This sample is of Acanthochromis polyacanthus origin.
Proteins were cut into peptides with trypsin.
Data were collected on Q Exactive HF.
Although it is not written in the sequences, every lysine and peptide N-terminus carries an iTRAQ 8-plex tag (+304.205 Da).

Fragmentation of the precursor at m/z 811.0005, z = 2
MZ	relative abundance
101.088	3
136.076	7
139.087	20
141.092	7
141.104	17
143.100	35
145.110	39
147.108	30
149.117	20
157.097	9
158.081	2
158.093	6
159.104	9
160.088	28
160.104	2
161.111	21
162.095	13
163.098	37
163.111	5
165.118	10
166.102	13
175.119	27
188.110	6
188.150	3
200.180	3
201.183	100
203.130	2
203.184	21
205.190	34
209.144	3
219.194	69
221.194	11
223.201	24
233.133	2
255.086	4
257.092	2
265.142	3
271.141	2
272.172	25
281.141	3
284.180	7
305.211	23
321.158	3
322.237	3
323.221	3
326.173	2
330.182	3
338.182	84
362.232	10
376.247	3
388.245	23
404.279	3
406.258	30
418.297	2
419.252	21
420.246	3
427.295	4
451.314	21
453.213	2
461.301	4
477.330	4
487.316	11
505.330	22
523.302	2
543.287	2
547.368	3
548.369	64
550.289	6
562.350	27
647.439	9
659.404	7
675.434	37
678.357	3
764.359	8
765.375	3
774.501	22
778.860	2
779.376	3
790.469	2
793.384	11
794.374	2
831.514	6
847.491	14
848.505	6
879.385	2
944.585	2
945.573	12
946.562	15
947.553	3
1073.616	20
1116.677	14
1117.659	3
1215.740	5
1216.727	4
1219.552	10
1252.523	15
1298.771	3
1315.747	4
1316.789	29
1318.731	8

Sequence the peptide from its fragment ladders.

Precursor at m/z 811.0005 and 2+, hence neutral mass 1619.986 Da.

Take water plus a proton (19.018) as the start and read the y series from the C-terminus:
y1 451.314: +432.296 = K(+304.21)
y2 548.369: +97.055 = P
y4 790.469: +242.100 = perhaps N + Q (order unknown)
y5 847.491: +57.022 = G
y6 946.562: +99.071 = V
y8 1116.677: +170.115 = perhaps A + V, or G + L/I (order unknown)
y9 1215.740: +99.063 = V
The gap from the last y ion to the whole peptide (MH+) is 405.25, which corresponds to T with the terminal +304.21

b series (read from the N-terminus; start 1.007, a proton):
b1 406.258: +405.251 = T with the terminal +304.21
b2 505.330: +99.072 = V
b3 562.350: +57.020 = G
b4 675.434: +113.084 = L/I
b5 774.501: +99.067 = V
b6 831.514: +57.013 = G
b7 945.573: +114.059 = N
b8 1073.616: +128.043 = Q
Beyond the last b ion, up to the whole peptide (MH+, less water): 529.37 = perhaps K(+304.21) + P (order unknown)

Matched to TVGIVGNQPK, 1619.982 Da calc. The masses do not tell L from I, so that choice is not read from the ladders.

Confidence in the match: 99%
Annotated peaks:
m/z 271.141: int VGN
m/z 305.211: cleaved tag
m/z 406.258: b(1)
m/z 451.314: y(1)
m/z 477.330: a(2)
m/z 487.316: b(2)-H2O
m/z 505.330: b(2)
m/z 548.369: y(2)
m/z 562.350: b(3)
m/z 647.439: a(4)
m/z 659.404: y(3)-NH3
m/z 675.434: b(4)
m/z 774.501: b(5)
m/z 790.469: y(4)
m/z 831.514: b(6)
m/z 847.491: y(5)
m/z 945.573: b(7)
m/z 946.562: y(6)
m/z 1073.616: b(8)
m/z 1116.677: y(8)
m/z 1215.740: y(9)